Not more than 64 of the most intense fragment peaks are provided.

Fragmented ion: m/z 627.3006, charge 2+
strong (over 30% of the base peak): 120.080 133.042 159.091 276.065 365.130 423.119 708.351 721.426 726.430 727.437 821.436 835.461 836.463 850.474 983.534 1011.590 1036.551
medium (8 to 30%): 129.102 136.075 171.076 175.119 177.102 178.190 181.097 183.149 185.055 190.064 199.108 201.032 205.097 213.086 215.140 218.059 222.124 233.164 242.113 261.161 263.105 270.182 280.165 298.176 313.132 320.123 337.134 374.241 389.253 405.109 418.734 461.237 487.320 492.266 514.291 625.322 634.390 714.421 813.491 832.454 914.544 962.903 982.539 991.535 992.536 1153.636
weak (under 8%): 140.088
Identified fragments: {"120.080": "immonium F", "129.102": "y1-H2O", "133.042": "immonium C(cam)", "159.091": "immonium W", "190.064": "a2", "218.059": "b2", "374.241": "y3", "487.320": "y4", "634.390": "y5", "721.426": "y6", "832.454": "y7-H2O", "850.474": "y7", "1036.551": "y8"}
Potential peptides:
  GC(cam)WESFLNLK | 99%
Mods: carbamidomethylation on C2
Explained intensity: 24%
Backbone bonds with an ion: 6 of 9
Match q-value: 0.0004
Order not fixed by the main ion series: G1-C2, N8-K10
Likely co-fragmented peptide: VGIFPISYVEK (2+), giving b3 270.182, y5 625.322, b7 714.421, y7 835.461

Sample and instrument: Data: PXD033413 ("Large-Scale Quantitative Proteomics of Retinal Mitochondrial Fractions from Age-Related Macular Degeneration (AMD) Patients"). The sample was obtained from Homo sapiens. The sample: material: retinal pigment epithelium, organelle-enriched fraction; clinical group: no AMD (Minnesota Grading System stage 1). Proteins were cut into peptides with trypsin. Source instrument: Orbitrap Fusion Lumos.